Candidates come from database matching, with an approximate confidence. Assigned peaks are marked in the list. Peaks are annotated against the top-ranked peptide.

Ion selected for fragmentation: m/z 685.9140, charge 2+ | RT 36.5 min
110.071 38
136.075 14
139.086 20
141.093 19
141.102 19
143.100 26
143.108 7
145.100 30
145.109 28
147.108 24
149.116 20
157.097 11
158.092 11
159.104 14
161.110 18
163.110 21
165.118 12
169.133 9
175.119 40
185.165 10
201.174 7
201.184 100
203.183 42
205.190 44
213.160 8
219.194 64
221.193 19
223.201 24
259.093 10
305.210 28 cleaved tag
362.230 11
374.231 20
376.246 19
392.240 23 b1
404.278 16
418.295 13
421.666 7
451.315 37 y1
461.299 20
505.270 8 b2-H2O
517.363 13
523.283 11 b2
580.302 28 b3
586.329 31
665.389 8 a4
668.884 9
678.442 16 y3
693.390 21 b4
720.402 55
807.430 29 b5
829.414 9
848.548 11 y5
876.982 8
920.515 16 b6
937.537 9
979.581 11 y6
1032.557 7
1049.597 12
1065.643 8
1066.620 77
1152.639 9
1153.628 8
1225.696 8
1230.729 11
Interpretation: [+304.2054]-SMGINLK[+304.2054]
Certainty: 99%
Alternatives: -
Molecular formula: C46[13C]14H107N15[15N]2O16S
Monoisotopic mass: 1369.8213 Da
Share of listed intensity explained: 19%
Bonds covered: 6 of 6
Stretches of unproven order: none

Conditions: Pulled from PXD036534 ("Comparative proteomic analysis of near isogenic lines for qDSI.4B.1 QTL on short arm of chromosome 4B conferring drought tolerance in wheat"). Organism of origin: Triticum aestivum. The sample: strain: near-isogenic line pair qDSI.4B.1-8; material: flag leaf; time: 7 days after anthesis; fraction: 8. Digestion: trypsin. Instrument: Q Exactive HF.